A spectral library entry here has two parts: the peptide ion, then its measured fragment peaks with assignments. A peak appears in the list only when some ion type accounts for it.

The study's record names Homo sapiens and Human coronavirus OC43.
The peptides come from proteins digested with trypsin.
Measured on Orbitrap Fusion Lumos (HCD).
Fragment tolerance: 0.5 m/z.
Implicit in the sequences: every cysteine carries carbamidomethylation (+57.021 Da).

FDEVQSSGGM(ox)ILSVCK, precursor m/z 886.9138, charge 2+
235.15 [11.8%] = a2; 245.11 [18.1%] = b2-H2O; 263.09 [51.0%] = b2;
307.18 [40.7%] = y2; 392.10 [100.0%] = b3; 406.33 [14.9%] = y3;
463.23 [24.9%] = a4; 491.12 [25.0%] = b4; 493.18 [47.7%] = y4;
606.27 [22.4%] = y5; 632.87 [10.9%] = y12-H2O²⁺; 878.12 [11.4%] = prec-H2O²⁺;
980.38 [26.9%] = y9; 1067.53 [34.7%] = y10; 1068.70 [11.7%] = y10 M+1;
1154.54 [63.1%] = y11; 1155.53 [20.2%] = y11 M+1; 1265.60 [20.4%] = y12-NH3;
1266.52 [10.4%] = y12-NH3 M+1; 1282.56 [32.9%] = y12; 1283.74 [18.9%] = y12 M+1
How sure: confident

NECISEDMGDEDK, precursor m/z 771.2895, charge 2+
216.09 [16.7%] = a2; 226.14 [9.2%] = b2-H2O; 244.05 [20.0%] = b2;
262.12 [7.6%] = y2; 373.23 [4.3%] = y3-H2O; 387.05 [6.3%] = b3-NH3;
391.15 [4.4%] = y3; 404.18 [29.7%] = b3; 506.14 [3.6%] = y4;
563.17 [14.8%] = y5; 694.33 [22.5%] = y6; 809.40 [22.4%] = y7;
938.23 [15.0%] = y8; 939.29 [3.5%] = y8 M+1; 1007.21 [4.0%] = y9-H2O;
1025.56 [100.0%] = y9; 1138.47 [24.1%] = y10; 1139.56 [7.2%] = y10 M+1;
1281.56 [3.5%] = y11-NH3; 1298.45 [22.6%] = y11; 1299.55 [11.6%] = y11 M+1
How sure: confident

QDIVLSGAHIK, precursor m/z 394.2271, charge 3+
110.00 [31.0%] = immonium H; 129.09 [17.7%] = y1-H2O; 147.09 [24.0%] = y1;
226.11 [21.9%] = b2-H2O; 244.12 [17.1%] = b2; 260.16 [17.0%] = y2;
306.55 [15.4%] = y6²⁺; 339.13 [38.1%] = b3-H2O; 357.26 [70.9%] = b7²⁺ or b3;
363.36 [16.8%] = y7²⁺; 397.32 [19.4%] = y3; 456.33 [15.8%] = b4;
525.30 [42.9%] = y5; 551.32 [13.2%] = b5-H2O; 612.28 [100.0%] = y6;
613.31 [36.4%] = y6 M+1; 725.34 [29.7%] = y7
How sure: confident